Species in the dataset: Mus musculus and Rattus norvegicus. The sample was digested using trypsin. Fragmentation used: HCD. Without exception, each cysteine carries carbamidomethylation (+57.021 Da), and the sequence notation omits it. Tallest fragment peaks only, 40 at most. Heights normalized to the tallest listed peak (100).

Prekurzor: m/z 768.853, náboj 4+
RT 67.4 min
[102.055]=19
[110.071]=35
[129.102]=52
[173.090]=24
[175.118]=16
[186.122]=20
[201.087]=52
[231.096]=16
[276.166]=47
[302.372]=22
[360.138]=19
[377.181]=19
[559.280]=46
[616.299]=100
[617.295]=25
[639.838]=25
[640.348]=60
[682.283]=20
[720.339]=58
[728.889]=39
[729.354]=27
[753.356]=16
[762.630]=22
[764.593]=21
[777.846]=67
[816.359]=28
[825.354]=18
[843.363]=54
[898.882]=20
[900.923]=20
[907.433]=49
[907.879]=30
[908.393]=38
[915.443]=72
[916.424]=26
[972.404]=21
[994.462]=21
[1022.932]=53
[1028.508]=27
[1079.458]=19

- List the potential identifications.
  #1 AEVGKDESVITEEMN(deam)GKEMSPGHGPGETR, 98%

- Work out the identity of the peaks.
  immonium E 102.06 | immonium H 110.07 | a2 173.09 | y1 175.12 | GK internal 186.12 | b2 201.09 | TE internal 231.10 | y2 276.17 | TEE internal 360.14 | y7++ 377.18 | y5 559.28 | y6 616.30 | y6 isotope 617.30 | y19+++ 682.28 | y14++ 720.34 | b7 729.35 | y7 753.36 | precursor-NH3++++ 764.59 | y15++ 777.85 | b8 816.36 | y16++ 843.36 | y17-H2O++ 898.88 | b17-H2O++ 900.92 | y9 907.43 | y17++ 907.88 | y17++ isotope 908.39 | b9 915.44 | y18++ 972.40 | y10 994.46 | y19++ 1022.93 | b10 1028.51 | y20++ 1079.46

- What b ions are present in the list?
  b2, b7, b8, b9 and b10.

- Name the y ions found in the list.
  y1, y2, y5, y6, y7, y9, y10, y14, y15, y16, y17, y18, y19 and y20.

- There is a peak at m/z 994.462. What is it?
  The peak at m/z 994.462 is assigned to y10, which represents the last 10 residues (SPGHGPGETR), charge 1+.